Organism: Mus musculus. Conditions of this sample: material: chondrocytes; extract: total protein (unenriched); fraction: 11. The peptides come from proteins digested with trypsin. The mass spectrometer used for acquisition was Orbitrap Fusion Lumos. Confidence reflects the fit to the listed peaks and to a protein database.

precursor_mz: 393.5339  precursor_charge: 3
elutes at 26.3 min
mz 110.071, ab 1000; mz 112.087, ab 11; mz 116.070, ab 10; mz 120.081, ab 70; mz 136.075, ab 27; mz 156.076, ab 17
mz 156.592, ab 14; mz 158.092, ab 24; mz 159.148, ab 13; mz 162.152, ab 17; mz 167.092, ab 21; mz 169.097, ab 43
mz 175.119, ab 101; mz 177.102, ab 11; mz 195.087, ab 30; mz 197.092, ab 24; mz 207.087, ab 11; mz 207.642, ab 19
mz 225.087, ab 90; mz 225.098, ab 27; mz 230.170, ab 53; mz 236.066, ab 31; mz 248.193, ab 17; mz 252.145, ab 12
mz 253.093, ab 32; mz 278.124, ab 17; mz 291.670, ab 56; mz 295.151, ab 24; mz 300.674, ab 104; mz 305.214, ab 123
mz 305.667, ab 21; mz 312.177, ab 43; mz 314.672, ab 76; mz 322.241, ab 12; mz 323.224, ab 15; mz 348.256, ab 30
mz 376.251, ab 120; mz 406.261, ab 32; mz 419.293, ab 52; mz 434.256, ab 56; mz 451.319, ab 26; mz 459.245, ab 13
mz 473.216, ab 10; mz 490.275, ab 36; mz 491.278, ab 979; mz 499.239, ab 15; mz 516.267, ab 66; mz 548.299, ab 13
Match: (tmtpro)-ENDGFHR
Chance of being right: 99%
Modifications: a TMTpro tag on the N-terminus | Molecular formula: C44[13C]7H76N14[15N]2O16 | Bond coverage: 6 of 6 | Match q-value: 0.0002 | Source protein: Procollagen-lysine,2-oxoglutarate 5-dioxygenase 2 (Plod2, Q9R0B9) | Position in protein: 48-54 | Measured neutral mass: 1177.580 Da | Residues whose order the peaks leave open: none
Ions assigned: 110.071 -> Imm-H, 112.087 -> Imm-R-NH3, 120.081 -> Imm-F, 156.592 -> y2++, 158.092 -> y1-NH3, 175.119 -> y1, 295.151 -> y2-NH3, 305.214 -> cleaved tag, 312.177 -> y2, 406.261 -> a1, 434.256 -> b1, 459.245 -> y3, 499.239 -> y4-NH3, 516.267 -> y4, 548.299 -> b2